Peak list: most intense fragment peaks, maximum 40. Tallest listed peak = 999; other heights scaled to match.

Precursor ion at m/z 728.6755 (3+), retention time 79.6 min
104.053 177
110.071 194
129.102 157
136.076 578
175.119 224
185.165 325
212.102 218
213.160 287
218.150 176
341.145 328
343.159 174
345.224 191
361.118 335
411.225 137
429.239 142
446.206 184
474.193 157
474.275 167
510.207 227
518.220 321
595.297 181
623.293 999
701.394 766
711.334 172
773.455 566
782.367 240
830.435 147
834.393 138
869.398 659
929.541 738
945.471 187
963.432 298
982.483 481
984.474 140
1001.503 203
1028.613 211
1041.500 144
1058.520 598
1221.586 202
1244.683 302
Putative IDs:
1) HGEWIPNEYGGNENLEAVR - 99%
PTMs: none | Calculated monoisotopic mass: 2183.0032 Da | Explained intensity: 48% | Observed mass: 2183.005 Da | Order not shown by the fragments: H1-W4, P6-N7, G11-N12, N14-E16, A17-V18
Interpreted peaks:
y1 175.119
y3 345.224
y6 701.394
y7 830.435
y9 1001.503
y10 1058.520
y11 1221.586
b4 510.207
b5 623.293
b7 834.393
b8 963.432
y9-17 984.474
y10-17 1041.500
a5 595.297
int(PN) 212.102
int(PNE) 341.145
imm(H) 110.071
imm(Y) 136.076
Looks chimeric with: MDNLLSANYTDAK (2+), giving y2 218.150, b3 361.118, y6 711.334, y7 782.367, y8 869.398, y9 982.483

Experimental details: The enzyme used for digestion was trypsin. Instrument = Orbitrap Exploris 480; fragmentation = HCD.